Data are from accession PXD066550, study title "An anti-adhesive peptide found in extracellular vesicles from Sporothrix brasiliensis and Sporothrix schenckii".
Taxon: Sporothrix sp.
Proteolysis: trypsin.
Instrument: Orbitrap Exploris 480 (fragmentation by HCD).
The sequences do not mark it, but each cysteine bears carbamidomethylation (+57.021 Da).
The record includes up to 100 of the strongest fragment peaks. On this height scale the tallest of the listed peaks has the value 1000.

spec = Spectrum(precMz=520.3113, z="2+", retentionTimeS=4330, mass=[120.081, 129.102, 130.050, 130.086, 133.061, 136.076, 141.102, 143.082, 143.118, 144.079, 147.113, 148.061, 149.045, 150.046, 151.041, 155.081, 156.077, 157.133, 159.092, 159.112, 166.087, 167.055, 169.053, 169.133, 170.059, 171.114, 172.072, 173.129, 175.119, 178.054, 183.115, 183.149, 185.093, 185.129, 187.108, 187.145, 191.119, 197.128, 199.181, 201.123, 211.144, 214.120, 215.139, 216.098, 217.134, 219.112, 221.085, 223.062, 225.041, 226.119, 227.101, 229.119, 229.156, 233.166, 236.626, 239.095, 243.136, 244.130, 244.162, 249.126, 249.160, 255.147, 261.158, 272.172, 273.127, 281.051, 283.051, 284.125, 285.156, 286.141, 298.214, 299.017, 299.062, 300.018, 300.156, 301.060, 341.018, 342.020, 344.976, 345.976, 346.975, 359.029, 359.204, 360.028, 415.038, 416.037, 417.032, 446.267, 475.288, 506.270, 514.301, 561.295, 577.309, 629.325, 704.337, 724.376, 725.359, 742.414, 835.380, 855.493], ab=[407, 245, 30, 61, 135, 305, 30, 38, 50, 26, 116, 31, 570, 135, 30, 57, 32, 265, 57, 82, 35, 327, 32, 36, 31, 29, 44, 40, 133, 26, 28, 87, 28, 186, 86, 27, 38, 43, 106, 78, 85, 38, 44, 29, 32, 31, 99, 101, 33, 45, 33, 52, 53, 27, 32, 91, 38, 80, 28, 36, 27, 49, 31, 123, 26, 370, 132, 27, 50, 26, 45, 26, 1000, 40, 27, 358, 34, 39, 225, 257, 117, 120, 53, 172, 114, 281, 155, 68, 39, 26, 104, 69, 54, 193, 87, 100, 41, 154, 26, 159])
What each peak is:
  175.119 y1+
  272.172 y2+
  514.301 y4+
  629.325 y5+
  742.414 y6+
  855.493 y7+
  185.129 b2+
  298.214 b3+
  255.147 y2-NH3+
  157.133 a2+
Suggested sequence: AILIDLEPR (fairly high, 90%)
Theoretical neutral mass: 1038.6073 Da
Mass error: +0.7 ppm
Intensity explained: 14%
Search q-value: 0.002
Order taken from the database: A1-I2, L6-E7